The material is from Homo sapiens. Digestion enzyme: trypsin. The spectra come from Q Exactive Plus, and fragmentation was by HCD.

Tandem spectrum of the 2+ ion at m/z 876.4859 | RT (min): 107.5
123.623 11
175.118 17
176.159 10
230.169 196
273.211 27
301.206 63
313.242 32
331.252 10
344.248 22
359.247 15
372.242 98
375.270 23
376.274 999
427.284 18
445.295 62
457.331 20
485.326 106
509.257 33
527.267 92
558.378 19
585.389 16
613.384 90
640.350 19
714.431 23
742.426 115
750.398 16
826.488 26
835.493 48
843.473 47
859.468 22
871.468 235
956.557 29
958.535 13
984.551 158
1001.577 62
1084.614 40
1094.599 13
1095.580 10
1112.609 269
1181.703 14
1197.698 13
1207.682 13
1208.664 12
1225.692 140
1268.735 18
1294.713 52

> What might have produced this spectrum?
(tmt)-AALQEELQLC(triox)K(tmt) (confidence 0.90)

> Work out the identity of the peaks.
- 376.274: y_1 +K(tmt)
- 527.267: y_2 +C(triox)
- 640.350: y_3 +L
- 301.206: b_1 +(tmt)-A
- 372.242: b_2 +A
- 485.326: b_3 +L
- 613.384: b_4 +Q
- 742.426: b_5 +E
- 871.468: b_6 +E
- 984.551: b_7 +L
- 1112.609: b_8 +Q
- 1225.692: b_9 +L
- 359.247: y_1-NH3
- 509.257: y_2-H2O
- 750.398: y_4-H2O
- 1094.599: b_8-H2O
- 1095.580: b_8-NH3
- 1207.682: b_9-H2O
- 1208.664: b_9-NH3
- 273.211: a_1
- 344.248: a_2
- 457.331: a_3
- 585.389: a_4
- 714.431: a_5
- 843.473: a_6
- 956.557: a_7
- 1084.614: a_8
- 1197.698: a_9
- 230.169: whole tag